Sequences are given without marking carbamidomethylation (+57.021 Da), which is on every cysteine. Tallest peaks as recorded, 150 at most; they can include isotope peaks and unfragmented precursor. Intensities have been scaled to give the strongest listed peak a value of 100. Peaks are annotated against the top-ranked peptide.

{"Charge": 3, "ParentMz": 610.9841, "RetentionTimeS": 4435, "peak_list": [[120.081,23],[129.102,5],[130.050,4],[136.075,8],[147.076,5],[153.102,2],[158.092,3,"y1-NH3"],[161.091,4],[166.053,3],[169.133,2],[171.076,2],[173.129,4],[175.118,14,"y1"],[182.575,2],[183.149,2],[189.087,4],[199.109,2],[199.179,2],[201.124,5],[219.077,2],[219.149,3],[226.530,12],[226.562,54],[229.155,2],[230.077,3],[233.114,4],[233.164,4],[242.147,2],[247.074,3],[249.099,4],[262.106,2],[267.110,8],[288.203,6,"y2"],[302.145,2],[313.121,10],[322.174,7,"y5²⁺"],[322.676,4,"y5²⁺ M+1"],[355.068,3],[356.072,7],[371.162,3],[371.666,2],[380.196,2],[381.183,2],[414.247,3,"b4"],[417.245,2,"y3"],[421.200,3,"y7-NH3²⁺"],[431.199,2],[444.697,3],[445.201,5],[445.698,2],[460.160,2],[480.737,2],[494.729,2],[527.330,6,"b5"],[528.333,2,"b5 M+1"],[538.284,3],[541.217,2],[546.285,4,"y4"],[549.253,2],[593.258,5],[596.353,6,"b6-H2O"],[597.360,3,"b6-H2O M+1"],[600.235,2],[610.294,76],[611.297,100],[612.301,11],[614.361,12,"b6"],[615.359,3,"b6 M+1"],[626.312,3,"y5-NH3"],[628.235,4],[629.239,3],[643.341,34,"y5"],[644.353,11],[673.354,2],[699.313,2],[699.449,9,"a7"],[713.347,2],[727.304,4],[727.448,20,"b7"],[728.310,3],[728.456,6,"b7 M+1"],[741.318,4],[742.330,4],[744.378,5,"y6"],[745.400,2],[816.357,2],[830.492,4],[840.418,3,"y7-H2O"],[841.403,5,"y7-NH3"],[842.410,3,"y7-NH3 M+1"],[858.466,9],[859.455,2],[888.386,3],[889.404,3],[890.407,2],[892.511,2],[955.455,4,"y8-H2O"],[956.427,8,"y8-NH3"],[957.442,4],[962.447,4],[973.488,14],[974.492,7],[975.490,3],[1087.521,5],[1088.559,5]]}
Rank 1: GRSILSLMDNTPEEIR (prob. 99%)
Modifications: none; Molecular formula: C76H131N23O27S; Theoretical neutral mass: 1829.9305 Da; Matched intensity: 25%; Cleavages seen: 10 of 15; Species: Fervidobacterium changbaicum; Measured neutral mass: 1829.930 Da; Order not fixed by the main ion series: G1-I4, M8-N10

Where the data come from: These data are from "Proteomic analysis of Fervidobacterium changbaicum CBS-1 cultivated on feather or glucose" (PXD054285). This one is from Fervidobacterium changbaicum. Comparative shotgun proteomics of the thermophilic bacterium Fervidobacterium changbaicum CBS-1 grown anaerobically on chicken feather or glucose as sole carbon source. Cellular proteome and exoproteome were analysed to find enzymes involved in feather keratin degradation. Experimental condition: strain: CBS-1; genome: CP026721. Digestion of the proteins employed trypsin. The mass spectrometer was Orbitrap Exploris 480.